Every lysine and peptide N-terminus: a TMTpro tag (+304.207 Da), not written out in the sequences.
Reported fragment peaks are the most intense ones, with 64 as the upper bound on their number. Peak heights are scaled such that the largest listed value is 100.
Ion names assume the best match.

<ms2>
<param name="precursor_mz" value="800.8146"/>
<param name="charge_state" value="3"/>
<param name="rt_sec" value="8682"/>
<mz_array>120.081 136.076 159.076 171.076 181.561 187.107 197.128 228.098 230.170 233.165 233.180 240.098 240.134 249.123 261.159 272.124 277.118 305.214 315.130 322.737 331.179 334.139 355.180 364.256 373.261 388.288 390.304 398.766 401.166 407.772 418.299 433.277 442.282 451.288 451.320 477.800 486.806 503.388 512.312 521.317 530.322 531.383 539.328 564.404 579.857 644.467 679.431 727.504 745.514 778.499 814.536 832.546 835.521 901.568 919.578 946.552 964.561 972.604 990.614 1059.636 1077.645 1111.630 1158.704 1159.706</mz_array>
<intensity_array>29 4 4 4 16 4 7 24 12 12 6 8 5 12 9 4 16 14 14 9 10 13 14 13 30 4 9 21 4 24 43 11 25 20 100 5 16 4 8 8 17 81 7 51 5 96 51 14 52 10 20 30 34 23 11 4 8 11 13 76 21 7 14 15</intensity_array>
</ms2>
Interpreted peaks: 451.320 = y1; 564.404 = y2; 679.431 = y3; 778.499 = y4; 835.521 = y5; 964.561 = y6; 1111.630 = y7; 418.299 = b1; 531.383 = b2; 644.467 = b3; 745.514 = b4; 832.546 = b5; 919.578 = b6; 990.614 = b7; 1077.645 = b8; 946.552 = y6-H2O; 727.504 = b4-H2O; 814.536 = b5-H2O; 901.568 = b6-H2O; 972.604 = b7-H2O; 1059.636 = b8-H2O; 1158.704 = b9-H2O; 390.304 = a1; 503.388 = a2; 159.076 = SA internal; 187.107 = SV internal; 233.165 = IF-CO internal; 249.123 = FE-CO internal; 261.159 = IF internal; 272.124 = GVD internal; 277.118 = FE internal; 334.139 = FEG internal; 401.166 = EGVD internal; 120.081 = imm(F); 305.214 = intact tag; 1159.706 = b9-H2O isotope
Candidate: LILTSSASVIFEGVDIK (secure)
PTMs: only the fixed ones
Elemental formula: C98[13C]14H188N20[15N]4O32
Matched intensity: 73%
From protein: Sterol-4-alpha-carboxylate 3-dehydrogenase, decarboxylating (NSDHL, Q15738)
Organism: Homo sapiens
Precursor neutral mass: 2399.422 Da
Stretches of unproven order: V9-I10

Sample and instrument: The sample was prepared from Homo sapiens. Recorded for this sample: strain: HEK293T; material: cell lysate; extract: DBIA-labelled cysteine peptides, streptavidin enrichment. The digestion used trypsin. The instrument was Orbitrap Eclipse, and the fragmentation method was HCD.